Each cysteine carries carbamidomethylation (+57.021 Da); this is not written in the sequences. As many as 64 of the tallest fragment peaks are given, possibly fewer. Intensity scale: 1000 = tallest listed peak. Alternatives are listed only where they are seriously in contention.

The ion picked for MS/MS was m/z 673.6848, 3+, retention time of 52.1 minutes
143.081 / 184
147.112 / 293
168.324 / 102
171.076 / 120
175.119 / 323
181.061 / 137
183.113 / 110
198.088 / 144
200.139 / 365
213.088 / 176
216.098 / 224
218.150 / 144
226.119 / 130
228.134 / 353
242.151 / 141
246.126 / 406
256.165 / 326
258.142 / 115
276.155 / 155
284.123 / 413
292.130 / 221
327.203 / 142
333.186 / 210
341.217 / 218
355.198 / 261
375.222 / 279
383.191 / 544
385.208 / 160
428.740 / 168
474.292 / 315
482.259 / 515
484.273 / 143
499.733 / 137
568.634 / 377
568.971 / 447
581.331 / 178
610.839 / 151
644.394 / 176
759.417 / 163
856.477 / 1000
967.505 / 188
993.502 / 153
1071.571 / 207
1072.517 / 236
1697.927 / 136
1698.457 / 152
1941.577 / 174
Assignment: AAIASYQGSVSQPDGVVIEK (90%)
Modified residues: none; Calculated mass: 2018.0320 Da; Mass error: +0.3 ppm; Intensity explained: 29%; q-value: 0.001; Neutral mass: 2018.033 Da; Order not fixed by the main ion series: S5-V10, S11-Q12, G15-I18
Fragment matches:
147.112 y1
276.155 y2
644.394 y6
759.417 y7
856.477 y8
428.740 y8++
1071.571 y10
143.081 b2
256.165 b3
327.203 b4
258.142 y2-H2O
967.505 y9-NH3
581.331 internal PDGVVI

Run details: Proteolysis: trypsin. MS2 spectra: HCD, acquired on Q Exactive.